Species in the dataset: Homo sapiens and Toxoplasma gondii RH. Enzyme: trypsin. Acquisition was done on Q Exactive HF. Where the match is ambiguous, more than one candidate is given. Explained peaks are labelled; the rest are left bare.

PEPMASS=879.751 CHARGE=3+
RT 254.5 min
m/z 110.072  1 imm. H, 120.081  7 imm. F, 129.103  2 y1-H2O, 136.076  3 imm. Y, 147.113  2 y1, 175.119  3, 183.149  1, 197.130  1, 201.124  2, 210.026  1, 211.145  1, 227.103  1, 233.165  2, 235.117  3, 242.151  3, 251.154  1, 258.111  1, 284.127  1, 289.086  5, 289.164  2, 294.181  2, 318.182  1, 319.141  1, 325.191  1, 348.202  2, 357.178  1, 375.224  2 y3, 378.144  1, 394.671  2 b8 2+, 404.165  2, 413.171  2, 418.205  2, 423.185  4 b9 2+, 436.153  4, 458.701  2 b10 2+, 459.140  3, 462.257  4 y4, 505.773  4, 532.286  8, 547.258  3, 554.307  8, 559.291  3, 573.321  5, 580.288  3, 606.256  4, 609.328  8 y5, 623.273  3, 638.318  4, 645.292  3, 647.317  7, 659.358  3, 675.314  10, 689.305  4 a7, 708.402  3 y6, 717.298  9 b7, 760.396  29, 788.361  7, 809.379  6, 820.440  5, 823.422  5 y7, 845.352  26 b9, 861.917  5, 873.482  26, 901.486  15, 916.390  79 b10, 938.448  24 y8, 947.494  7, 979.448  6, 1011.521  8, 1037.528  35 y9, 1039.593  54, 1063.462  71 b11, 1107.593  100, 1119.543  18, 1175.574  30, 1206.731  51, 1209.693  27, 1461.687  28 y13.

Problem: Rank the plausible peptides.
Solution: HTNSGGYAGAFLSSSYVDDVFSIDK - good